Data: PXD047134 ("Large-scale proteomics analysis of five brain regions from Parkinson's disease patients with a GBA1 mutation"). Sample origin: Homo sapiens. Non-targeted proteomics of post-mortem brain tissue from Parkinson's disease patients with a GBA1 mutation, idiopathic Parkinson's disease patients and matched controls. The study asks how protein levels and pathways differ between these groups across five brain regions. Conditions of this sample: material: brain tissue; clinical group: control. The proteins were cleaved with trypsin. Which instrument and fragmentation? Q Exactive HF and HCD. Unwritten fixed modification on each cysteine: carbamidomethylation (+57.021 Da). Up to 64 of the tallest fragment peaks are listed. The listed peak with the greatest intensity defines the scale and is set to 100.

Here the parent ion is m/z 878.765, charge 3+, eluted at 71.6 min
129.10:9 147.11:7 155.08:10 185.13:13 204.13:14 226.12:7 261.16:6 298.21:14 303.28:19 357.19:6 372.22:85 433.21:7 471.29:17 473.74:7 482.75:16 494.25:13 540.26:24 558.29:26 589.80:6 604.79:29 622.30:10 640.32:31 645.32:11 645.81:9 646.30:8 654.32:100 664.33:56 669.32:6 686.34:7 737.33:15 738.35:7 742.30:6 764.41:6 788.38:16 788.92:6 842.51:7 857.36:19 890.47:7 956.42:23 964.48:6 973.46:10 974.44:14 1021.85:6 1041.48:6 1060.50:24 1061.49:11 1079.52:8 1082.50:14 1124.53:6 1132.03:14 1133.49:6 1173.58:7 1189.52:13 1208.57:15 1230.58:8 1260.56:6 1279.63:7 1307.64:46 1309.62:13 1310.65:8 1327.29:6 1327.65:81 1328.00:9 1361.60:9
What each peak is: y1 +K = 147.11, y2 +G = 204.13, y4 +PA = 372.22, y5 +V = 471.29, y8 +SDD = 788.38, y10 +GQ = 973.46, y11 +S = 1060.50, y12 +L = 1173.58, y13 +G = 1230.58, y14 +P = 1327.65, y14(2+) = 664.33, b3 +RAE = 357.19, b4 +H = 494.25, b5 +Q = 622.30, b6 +D = 737.33, b7(2+) +K = 433.21, b8(2+) +V = 482.75, b9 +D = 1079.52, b9(2+) = 540.26, b10 +E = 1208.57, b10(2+) = 604.79, b11 +V = 1307.64, b11(2+) = 654.32, b20(2+) = 1082.50, b21(2+) +V = 1132.03, y1-H2O = 129.10, y10-NH3 = 956.42, y14-H2O = 1309.62, b8-H2O(2+) = 473.74, b11-H2O(2+) = 645.32, b11-NH3(2+) = 645.81, a11 = 1279.63, internal-PG = 155.08, internal-PAG = 226.12
Best candidate: RAEHQDKVDEVPGLSGQSDDVPAGK - 0.99
PTMs: none | Elemental formula: C109H176N34O42 | Share of listed intensity explained: 71% | Bonds covered: 18 of 24 | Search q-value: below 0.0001 | Source protein: Breast carcinoma-amplified sequence 1 (BCAS1, O75363) | Position in protein: 217-241 | Taxon: Homo sapiens